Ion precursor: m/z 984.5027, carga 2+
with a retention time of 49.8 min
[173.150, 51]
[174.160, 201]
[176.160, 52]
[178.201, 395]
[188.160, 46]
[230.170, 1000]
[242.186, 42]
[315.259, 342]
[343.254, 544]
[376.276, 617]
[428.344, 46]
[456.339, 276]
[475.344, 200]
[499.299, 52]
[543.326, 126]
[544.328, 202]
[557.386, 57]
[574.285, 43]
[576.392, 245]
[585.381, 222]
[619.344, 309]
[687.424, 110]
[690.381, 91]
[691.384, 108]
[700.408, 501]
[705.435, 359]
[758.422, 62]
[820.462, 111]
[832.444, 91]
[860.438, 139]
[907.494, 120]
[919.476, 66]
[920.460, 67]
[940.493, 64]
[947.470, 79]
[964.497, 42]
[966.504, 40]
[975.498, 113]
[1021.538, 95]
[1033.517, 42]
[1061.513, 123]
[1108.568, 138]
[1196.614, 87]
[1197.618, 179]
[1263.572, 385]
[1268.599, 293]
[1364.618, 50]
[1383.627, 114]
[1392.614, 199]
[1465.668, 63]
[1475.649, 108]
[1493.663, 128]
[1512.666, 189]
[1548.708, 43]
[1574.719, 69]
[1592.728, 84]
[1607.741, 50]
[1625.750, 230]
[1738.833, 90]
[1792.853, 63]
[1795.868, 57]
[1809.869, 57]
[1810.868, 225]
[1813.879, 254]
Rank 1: [TMT6plex]-IIEDC[Carbamidomethyl]SNSDETVK[TMT6plex] (99%)
Formula: C76[13C]8H140N18[15N]2O31S | Mass error: -0.7 ppm | Share of listed intensity explained: 71% | Backbone bonds with an ion: 12 of 12 | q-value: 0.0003 | Source protein: Ubiquitin carboxyl-terminal hydrolase 9X (Usp9x, P70398) | Residues: 2289-2301 | Organism: Mus musculus
Fragment annotation:
* 230.170 = cleaved tag
* 315.259 = a1
* 343.254 = b1
* 376.276 = y1
* 428.344 = a2
* 456.339 = b2
* 475.344 = y2
* 557.386 = a3
* 576.392 = y3
* 585.381 = b3
* 687.424 = y4-18
* 700.408 = b4
* 705.435 = y4
* 820.462 = y5
* 832.444 = a5
* 860.438 = b5
* 907.494 = y6
* 919.476 = a6
* 947.470 = b6
* 975.498 = p-18^2
* 1021.538 = y7
* 1033.517 = a7
* 1061.513 = b7
* 1108.568 = y8
* 1263.572 = b9
* 1268.599 = y9
* 1364.618 = a10
* 1383.627 = y10
* 1392.614 = b10
* 1465.668 = a11
* 1475.649 = b11-18
* 1493.663 = b11
* 1512.666 = y11
* 1574.719 = b12-18
* 1592.728 = b12
* 1607.741 = y12-18
* 1625.750 = y12

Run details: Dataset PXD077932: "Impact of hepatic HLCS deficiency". Source organism: Mus musculus. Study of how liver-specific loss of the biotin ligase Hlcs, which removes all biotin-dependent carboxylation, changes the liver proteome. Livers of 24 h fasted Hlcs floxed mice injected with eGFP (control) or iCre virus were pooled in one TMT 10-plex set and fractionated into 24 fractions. The sample: run type: fraction series; material: liver; genotype: Hlcs floxed; time: 24 h fasted; tmt mix: eGFP-injected control and iCre-injected Hlcs liver knockout; fraction: 18. The peptides come from proteins digested with trypsin. The mass spectrometer used was Orbitrap Fusion Lumos, with HCD as the fragmentation method.